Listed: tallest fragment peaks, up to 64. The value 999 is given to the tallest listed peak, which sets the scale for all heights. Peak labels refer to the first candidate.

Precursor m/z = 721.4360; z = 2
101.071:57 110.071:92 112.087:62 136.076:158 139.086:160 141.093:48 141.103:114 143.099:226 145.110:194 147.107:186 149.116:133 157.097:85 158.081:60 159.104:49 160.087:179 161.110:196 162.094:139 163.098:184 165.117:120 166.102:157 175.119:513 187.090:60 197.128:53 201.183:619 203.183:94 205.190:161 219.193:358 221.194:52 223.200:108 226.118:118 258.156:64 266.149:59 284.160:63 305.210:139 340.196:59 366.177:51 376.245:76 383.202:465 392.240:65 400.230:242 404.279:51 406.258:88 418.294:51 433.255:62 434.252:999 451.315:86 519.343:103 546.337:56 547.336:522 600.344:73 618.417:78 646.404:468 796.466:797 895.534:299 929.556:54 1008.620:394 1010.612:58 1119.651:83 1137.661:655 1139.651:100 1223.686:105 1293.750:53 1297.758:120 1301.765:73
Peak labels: {"imm. Q": 101.071, "imm. R-NH3": 112.087, "y1": 175.119, "int VP": 197.128, "int PQ": 226.118, "int PVS-H2O": 266.149, "int PVS": 284.160, "cleaved tag": 305.210, "y3-NH3": 383.202, "y3": 400.230, "a1": 406.258, "b1": 434.252, "a2": 519.343, "b2": 547.336, "y5": 600.344, "a3": 618.417, "b3": 646.404, "y7": 796.466, "y8": 895.534, "b6": 929.556, "y9": 1008.620}
Peptide: (itraq8)-EIVPVSIPQR
Certainty: 99%
Next best: none close
Mods: an iTRAQ 8-plex tag on the N-terminus; Share of listed intensity explained: 49%; Backbone bonds with an ion: 7 of 9; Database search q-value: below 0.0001; Order not fixed by the main ion series: P4-V5, P8-Q9

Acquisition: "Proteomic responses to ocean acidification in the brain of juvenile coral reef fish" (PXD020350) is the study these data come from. The biological material was derived from Acanthochromis polyacanthus. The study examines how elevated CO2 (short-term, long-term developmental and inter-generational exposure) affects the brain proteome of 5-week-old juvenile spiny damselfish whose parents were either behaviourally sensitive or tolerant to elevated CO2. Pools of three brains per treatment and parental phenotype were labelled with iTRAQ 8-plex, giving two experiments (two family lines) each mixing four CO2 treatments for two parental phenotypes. Experimental condition: material: whole brain; time: juvenile, 5 weeks old; extract: protein, tryptic peptides, SCX fractionated; mixed channels: control and elevated CO2 (short-term, long-term, inter-generational) for sensitive and tolerant parental phenotypes. The digest was prepared with trypsin. Instrument | Q Exactive HF.